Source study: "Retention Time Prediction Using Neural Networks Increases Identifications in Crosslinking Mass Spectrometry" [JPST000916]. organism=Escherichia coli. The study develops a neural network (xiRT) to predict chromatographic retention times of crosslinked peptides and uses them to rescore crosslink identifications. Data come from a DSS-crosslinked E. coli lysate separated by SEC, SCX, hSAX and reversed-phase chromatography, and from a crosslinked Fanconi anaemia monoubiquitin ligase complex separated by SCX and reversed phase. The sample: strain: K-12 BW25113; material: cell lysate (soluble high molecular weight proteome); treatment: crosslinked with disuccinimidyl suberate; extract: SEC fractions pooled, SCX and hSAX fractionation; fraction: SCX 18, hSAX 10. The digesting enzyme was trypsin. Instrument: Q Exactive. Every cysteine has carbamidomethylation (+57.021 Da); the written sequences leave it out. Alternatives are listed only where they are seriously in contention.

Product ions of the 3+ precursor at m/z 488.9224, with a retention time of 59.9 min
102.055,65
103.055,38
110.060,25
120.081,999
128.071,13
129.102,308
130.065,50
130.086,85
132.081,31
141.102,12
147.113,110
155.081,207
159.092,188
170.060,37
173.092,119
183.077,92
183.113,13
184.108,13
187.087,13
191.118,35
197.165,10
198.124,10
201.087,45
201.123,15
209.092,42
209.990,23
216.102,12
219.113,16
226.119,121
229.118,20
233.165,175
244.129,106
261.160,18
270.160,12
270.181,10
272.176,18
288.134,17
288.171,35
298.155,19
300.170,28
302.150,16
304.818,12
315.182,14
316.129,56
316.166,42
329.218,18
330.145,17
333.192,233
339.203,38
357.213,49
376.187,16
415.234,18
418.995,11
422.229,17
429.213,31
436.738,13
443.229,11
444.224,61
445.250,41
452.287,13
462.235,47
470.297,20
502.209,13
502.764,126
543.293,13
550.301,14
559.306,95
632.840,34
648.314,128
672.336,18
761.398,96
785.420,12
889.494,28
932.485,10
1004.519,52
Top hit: EAFIDKIWEWK (prob. 99%)
Modifications: none
Chemical formula: C72H101N15O18
Calculated monoisotopic mass: 1463.7449 Da
Mass error: +0.3 ppm
Matched intensity: 80%
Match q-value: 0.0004
Protein match: Valine--tRNA ligase (valS, Q8XCB3)
Location: 108-118
Protein's organism: Escherichia coli
Order taken from the database: E1-A2
Explained peaks: 102.055 is a1+ | 120.081 is F immonium | 129.102 is y1-H2O+ | 130.086 is y1-NH3+ | 147.113 is y1+ | 159.092 is W immonium | 173.092 is a2+ | 183.077 is b2-H2O+ | 191.118 is AF-CO internal | 201.087 is b2+ | 201.123 is ID-CO internal | 219.113 is AF internal | 229.118 is ID internal | 233.165 is FI-CO internal | 244.129 is DK internal | 261.160 is FI internal | 272.176 is IW-CO internal | 288.134 is WE-CO internal | 300.170 is IW internal | 315.182 is y2-H2O+ | 316.129 is WE internal | 316.166 is y2-NH3+ | 330.145 is b3-H2O+ | 333.192 is y2+ | 357.213 is IDK internal | 376.187 is FID internal | 422.229 is y9+++ | 429.213 is IWE internal | 436.738 is y6-NH3++ | 443.229 is b4-H2O+ | 444.224 is y3-H2O+ | 445.250 is y6++ | 462.235 is y3+ | 470.297 is IDKI internal | 502.209 is WEW internal | 502.764 is y7++ | 543.293 is DKIW internal | 550.301 is y8-H2O++ | 559.306 is y8++ | 632.840 is y9++ | 648.314 is y4+ | 761.398 is y5+ | 889.494 is y6+ | 1004.519 is y7+